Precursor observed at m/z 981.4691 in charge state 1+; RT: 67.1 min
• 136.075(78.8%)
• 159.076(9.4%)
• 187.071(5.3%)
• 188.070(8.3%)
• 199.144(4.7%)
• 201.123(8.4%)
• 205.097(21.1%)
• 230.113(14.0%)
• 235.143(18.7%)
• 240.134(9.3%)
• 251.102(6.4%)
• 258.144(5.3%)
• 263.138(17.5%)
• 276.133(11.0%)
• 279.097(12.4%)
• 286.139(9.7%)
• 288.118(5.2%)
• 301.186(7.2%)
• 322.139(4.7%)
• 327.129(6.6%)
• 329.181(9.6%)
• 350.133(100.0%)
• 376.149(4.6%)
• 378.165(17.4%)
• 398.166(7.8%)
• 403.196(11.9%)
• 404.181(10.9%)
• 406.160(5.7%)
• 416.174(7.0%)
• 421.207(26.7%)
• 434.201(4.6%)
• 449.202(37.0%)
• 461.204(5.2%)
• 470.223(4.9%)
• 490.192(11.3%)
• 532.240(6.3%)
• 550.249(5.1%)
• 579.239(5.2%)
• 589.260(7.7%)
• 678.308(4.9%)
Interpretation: ADYVVTGAW (0.99)
Mods: none
Chemical formula: C46H64N10O14
Calculated mass: 980.4603 Da
Share of listed intensity explained: 76%
Bond coverage: 6 of 8
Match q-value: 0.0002
From protein: Phosphoserine aminotransferase (PSAT1, Q9Y617)
Location: 99-107
Protein's organism: Homo sapiens
Neutral mass: 980.462 Da
Ion assignments: 136.075 immonium Y, 159.076 a2, 187.071 b2, 199.144 internal-VV, 201.123 internal-VT, 205.097 y1, 230.113 internal-TGA, 235.143 internal-YV-CO, 240.134 internal-VTG-H2O, 251.102 internal-DY-CO, 258.144 internal-VTG, 263.138 internal-YV, 276.133 y2, 279.097 internal-DY, 322.139 a3, 329.181 internal-VTGA, 350.133 b3, 378.165 internal-DYV, 421.207 a4, 434.201 y4, 449.202 b4

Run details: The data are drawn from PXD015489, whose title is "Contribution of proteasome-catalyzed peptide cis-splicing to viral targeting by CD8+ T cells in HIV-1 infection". Biological source: Homo sapiens. Sample preparation did not include digestion with a protease. Mass spectrometer used: Orbitrap Fusion Lumos.